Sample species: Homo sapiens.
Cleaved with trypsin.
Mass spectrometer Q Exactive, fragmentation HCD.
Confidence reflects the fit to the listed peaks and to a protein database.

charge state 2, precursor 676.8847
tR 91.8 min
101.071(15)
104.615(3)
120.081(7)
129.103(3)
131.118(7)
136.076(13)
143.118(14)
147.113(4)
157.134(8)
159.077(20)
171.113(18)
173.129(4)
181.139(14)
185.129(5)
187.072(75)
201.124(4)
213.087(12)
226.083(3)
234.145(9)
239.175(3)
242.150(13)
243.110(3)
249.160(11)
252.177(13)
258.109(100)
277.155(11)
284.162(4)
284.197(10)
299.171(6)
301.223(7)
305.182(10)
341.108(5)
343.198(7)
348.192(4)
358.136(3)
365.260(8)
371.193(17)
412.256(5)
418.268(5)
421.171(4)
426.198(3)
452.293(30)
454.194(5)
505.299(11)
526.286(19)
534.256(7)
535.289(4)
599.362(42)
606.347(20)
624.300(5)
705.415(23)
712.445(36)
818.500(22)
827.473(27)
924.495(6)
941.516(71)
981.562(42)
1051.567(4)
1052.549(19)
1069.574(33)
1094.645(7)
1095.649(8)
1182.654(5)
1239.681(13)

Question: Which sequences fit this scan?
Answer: LGLQNDLFSLAR[Label:13C(6)] (very strong, 99%)

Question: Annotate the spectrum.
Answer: 101.071 = Q immonium; 120.081 = F immonium; 143.118 = a2; 157.134 = int(LA-CO); 171.113 = b2; 173.129 = int(SL-CO); 181.139 = y1; 185.129 = int(LA); 201.124 = int(SL); 242.150 = int(LQ); 243.110 = int(QN); 252.177 = y2; 284.197 = b3; 299.171 = int(GLQ); 348.192 = int(LFS); 358.136 = int(QND); 365.260 = y3; 412.256 = b4; 452.293 = y4; 526.286 = y9-H2O++; 535.289 = y9++; 599.362 = y5; 624.300 = b6-NH3; 712.445 = y6; 827.473 = y7; 924.495 = y8-NH3; 941.516 = y8; 1051.567 = y9-H2O; 1052.549 = y9-NH3; 1069.574 = y9; 1182.654 = y10; 1239.681 = y11